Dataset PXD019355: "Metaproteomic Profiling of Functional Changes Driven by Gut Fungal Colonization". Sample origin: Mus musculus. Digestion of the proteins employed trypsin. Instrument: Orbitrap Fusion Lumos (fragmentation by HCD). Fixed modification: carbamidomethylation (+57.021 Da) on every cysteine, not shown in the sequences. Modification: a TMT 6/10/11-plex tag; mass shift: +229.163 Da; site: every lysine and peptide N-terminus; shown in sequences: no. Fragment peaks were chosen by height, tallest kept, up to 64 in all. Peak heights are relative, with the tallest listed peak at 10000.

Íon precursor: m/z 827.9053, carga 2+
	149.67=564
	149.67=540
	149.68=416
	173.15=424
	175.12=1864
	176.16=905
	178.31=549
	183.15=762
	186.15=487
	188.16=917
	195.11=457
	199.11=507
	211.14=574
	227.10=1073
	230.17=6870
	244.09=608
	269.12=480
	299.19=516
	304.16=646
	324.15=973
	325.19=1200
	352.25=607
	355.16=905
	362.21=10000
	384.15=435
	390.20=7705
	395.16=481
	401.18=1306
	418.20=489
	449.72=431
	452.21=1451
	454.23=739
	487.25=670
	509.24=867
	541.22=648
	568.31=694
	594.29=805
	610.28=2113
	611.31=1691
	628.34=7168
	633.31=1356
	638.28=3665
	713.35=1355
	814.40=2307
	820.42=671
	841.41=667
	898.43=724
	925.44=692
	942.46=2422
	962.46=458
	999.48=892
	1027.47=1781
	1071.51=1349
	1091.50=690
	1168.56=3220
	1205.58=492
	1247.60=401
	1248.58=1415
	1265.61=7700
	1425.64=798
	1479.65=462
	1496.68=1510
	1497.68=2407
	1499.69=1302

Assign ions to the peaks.
175.12 is y1 +R, 304.16 is y2 +E, 418.20 is y3 +N, 628.34 is y5 +PL, 814.40 is y7 +GE, 942.46 is y8 +Q, 1071.51 is y9 +E, 1168.56 is y10 +P, 1265.61 is y11 +P, 633.31 is y11²⁺, 390.20 is b1 +C, 487.25 is b2 +P, 713.35 is b4 +PE, 841.41 is b5 +Q, 898.43 is b6 +G, 1027.47 is b7 +E, 401.18 is y3-NH3, 611.31 is y5-NH3, 925.44 is y8-NH3, 1247.60 is y11-H2O, 1248.58 is y11-NH3, 362.21 is a1, 999.48 is a7, 183.15 is int. PL-CO, 195.11 is int. PP, 199.11 is int. PE-CO, 211.14 is int. PL, 227.10 is int. PE, 244.09 is int. NE, 324.15 is int. PPE, 325.19 is int. PLN, 355.16 is int. PEQ, 452.21 is int. PPEQ, 454.23 is int. EPLN, 509.24 is int. PPEQG, 541.22 is int. PEQGE, 638.28 is int. PPEQGE, 230.17 is tag ion

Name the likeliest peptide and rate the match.
CPPEQGEPLNER
Match confidence: 99%
Other possibilities: n/a

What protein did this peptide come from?
Sucrase-isomaltase, intestinal (Sis, F8VQM5), residues 53 to 64.